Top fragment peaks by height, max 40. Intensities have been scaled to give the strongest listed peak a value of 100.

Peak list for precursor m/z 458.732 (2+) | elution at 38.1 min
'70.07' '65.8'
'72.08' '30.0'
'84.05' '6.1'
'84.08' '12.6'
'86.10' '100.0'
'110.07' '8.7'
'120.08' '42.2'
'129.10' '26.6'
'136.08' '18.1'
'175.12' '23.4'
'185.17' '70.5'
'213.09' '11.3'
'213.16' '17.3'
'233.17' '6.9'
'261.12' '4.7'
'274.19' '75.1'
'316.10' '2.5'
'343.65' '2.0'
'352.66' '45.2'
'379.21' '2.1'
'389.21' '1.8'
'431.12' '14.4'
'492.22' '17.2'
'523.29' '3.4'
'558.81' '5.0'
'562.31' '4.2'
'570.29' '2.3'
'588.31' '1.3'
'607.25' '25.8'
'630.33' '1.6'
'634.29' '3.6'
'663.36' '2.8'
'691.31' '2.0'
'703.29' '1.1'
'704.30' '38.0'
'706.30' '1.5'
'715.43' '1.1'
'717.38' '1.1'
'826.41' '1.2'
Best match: LVPDCDVR, probability 99%
Mods: none | Cleavages seen: 6 of 7 | Taxon: Mus musculus | Measured neutral mass: 915.449 Da | Residues the ladder does not order: L1-V2
Marked peaks: immonium P 70.07, immonium V 72.08, immonium L/I 86.10, y1 175.12, a2 185.17, internal PD 213.09, b2 213.16, y2 274.19, internal PDC 316.10, y6-H2O++ 343.65, y6++ 352.66, y3 389.21, internal PDCD 431.12, y4 492.22, y5 607.25, y6 704.30

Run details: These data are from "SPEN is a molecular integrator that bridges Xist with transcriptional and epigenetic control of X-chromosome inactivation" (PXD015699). This sample is of Mus musculus origin. Sample conditions: material: nuclear extract; extract: GFP-trap immunoprecipitate. Peptides were produced with trypsin as the protease. Spectra from Q Exactive HF-X, fragmentation method HCD.